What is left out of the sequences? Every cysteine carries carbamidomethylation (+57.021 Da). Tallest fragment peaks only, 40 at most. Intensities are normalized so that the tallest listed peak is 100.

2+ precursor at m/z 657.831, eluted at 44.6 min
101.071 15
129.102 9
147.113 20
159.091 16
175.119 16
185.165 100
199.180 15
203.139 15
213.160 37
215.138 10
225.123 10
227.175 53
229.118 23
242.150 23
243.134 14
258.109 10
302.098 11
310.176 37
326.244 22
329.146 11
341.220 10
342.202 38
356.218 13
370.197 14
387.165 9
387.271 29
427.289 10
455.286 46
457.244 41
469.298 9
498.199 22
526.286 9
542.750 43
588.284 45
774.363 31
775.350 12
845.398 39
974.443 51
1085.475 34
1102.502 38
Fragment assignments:
| m/z | ion |
|---|---|
| 101.071 | Q immonium |
| 129.102 | y1-H2O |
| 147.113 | y1 |
| 159.091 | W immonium |
| 185.165 | a2 |
| 213.160 | b2 |
| 242.150 | internal-LQ |
| 258.109 | internal-QE |
| 310.176 | y2 |
| 329.146 | internal-QEA |
| 341.220 | b3 |
| 387.165 | internal-EAW |
| 457.244 | y3 |
| 542.750 | y8-H2O++ |
| 588.284 | y4 |
| 774.363 | y5 |
| 845.398 | y6 |
| 974.443 | y7 |
| 1085.475 | y8-NH3 |
| 1102.502 | y8 |
Call: VLQEAWMFYK - 0.99
Calculated mass: 1313.6478 Da | Bond coverage: 8 of 9 | Order not shown by the fragments: V1-L2

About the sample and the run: Conditions of this sample: run type: standard. The fragments were produced by HCD. Sample: chemically synthesised peptides.